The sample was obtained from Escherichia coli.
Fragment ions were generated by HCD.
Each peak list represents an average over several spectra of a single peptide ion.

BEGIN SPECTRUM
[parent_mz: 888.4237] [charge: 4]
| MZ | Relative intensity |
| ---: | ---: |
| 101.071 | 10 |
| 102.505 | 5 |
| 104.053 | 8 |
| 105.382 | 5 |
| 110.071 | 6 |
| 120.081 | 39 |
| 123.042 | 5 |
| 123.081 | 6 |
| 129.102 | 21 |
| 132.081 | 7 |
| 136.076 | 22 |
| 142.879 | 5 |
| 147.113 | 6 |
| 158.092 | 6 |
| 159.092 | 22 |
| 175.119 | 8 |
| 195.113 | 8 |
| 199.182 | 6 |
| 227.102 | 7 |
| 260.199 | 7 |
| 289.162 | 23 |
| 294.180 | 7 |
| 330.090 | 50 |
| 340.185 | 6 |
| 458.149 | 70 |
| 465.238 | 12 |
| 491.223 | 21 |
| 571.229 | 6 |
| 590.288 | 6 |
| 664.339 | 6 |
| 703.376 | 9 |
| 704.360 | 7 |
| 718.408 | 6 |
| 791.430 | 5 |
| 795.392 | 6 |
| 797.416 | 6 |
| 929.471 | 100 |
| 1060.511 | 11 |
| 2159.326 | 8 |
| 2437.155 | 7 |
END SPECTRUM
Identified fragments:
* 175.119 = y1 +R
* 289.162 = y3 +GG
* 491.223 = y5 +SD
* 590.288 = y6 +V
* 703.376 = y7 +L
* 929.471 = y9 +PE
* 465.238 = y9++
* 1060.511 = y10 +M
* 330.090 = b2 +C(pyrocam)W
* 458.149 = b3 +Q
* 571.229 = b4 +L
* 158.092 = y1-NH3
* 227.102 = internal-PE
* 340.185 = internal-PEL
* 101.071 = imm Q
* 104.053 = imm M
* 110.071 = imm H
* 120.081 = imm F
* 159.092 = imm W
Candidate: C(pyrocam)WQLGDAN(deam)PILFIHDVGAGGLSNAMPELVSDGGR (50%) / C(pyrocam)WQLGDANPILFIHDVGAGGLSN(deam)AMPELVSDGGR (40%)
Protein match: Phosphoribosylformylglycinamidine synthase (purL, P15254); Residues: 488-521; Protein's organism: Escherichia coli